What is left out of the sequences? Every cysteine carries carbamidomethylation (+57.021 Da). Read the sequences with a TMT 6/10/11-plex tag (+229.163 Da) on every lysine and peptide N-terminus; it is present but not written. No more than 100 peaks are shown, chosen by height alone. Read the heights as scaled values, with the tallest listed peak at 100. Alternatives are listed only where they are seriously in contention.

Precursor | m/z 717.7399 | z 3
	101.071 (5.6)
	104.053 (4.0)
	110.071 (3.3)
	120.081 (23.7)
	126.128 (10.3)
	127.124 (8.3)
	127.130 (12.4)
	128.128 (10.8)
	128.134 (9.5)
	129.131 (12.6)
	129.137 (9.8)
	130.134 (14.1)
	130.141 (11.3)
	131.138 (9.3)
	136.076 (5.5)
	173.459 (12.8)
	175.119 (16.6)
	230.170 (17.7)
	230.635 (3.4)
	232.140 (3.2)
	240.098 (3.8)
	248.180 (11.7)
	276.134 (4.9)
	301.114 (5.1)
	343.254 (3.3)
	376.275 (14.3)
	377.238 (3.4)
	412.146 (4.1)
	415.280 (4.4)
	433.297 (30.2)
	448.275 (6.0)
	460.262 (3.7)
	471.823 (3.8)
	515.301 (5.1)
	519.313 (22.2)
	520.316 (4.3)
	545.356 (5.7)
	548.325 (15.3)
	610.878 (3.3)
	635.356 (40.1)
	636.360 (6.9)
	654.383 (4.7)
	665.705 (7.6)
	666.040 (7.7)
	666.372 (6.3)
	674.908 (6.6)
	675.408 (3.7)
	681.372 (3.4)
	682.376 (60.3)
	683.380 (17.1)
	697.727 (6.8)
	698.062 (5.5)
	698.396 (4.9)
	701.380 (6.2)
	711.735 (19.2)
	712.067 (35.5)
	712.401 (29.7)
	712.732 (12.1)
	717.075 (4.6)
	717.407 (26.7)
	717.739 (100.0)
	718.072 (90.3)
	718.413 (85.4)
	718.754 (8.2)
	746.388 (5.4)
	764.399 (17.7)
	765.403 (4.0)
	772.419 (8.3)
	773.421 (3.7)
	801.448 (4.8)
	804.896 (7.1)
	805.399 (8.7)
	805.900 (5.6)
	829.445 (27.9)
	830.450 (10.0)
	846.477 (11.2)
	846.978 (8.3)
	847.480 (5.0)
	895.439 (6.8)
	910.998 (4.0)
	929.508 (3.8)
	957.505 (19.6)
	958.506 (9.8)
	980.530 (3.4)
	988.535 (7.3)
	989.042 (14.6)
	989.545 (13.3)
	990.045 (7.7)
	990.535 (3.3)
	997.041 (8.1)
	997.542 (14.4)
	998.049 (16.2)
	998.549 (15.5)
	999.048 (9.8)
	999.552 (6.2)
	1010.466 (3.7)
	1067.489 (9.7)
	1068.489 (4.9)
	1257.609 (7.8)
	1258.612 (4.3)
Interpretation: LKEIFMQVEDERR
Confidence: 0.99
Formula: C89[13C]8H161N23[15N]2O27S
Theoretical neutral mass: 2150.1924 Da
Matched intensity: 44%
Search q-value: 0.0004
Source protein: Myosin-10 (MYH10, P35580)
Position in protein: 1851-1863
Protein's organism: Homo sapiens
Stretches of unproven order: K2-E3, V8-D10
Marked peaks:
| m/z | ion |
|---|---|
| 175.119 | y1 +R |
| 460.262 | y3 +ER |
| 230.635 | y3^2 |
| 343.254 | b1 +L |
| 415.280 | b3^2 +KE |
| 471.823 | b4^2 +I |
| 545.356 | b5^2 +F |
| 610.878 | b6^2 +M |
| 674.908 | b7^2 +Q |
| 846.477 | b10^2 +VED |
| 910.998 | b11^2 +E |
| 989.042 | b12^2 +R |
| 711.735 | precursor-H2O^3 |
| 712.067 | precursor-NH3^3 |
| 717.739 | precursor^3 |
| 101.071 | imm. Q |
| 104.053 | imm. M |
| 120.081 | imm. F |
| 230.170 | intact tag |
| 126.128 | tag reporter |
| 127.124 | tag reporter |
| 127.130 | tag reporter |
| 128.128 | tag reporter |
| 128.134 | tag reporter |
| 129.131 | tag reporter |
| 129.137 | tag reporter |
| 130.134 | tag reporter |
| 130.141 | tag reporter |
| 131.138 | tag reporter |
| 675.408 | b7^2 isotope |
| 712.401 | precursor-NH3^3 isotope |
| 712.732 | precursor-NH3^3 2nd isotope |
| 718.072 | precursor^3 isotope |
| 846.978 | b10^2 isotope |
| 847.480 | b10^2 2nd isotope |
| 989.545 | b12^2 isotope |
| 990.045 | b12^2 2nd isotope |

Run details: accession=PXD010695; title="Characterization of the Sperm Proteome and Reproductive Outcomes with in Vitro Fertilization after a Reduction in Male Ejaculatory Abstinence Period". The analysed material came from Homo sapiens. Sample details: material: sperm from semen; clinical group: normal. Protease for the digest: trypsin. Instrument: Orbitrap Fusion, HCD.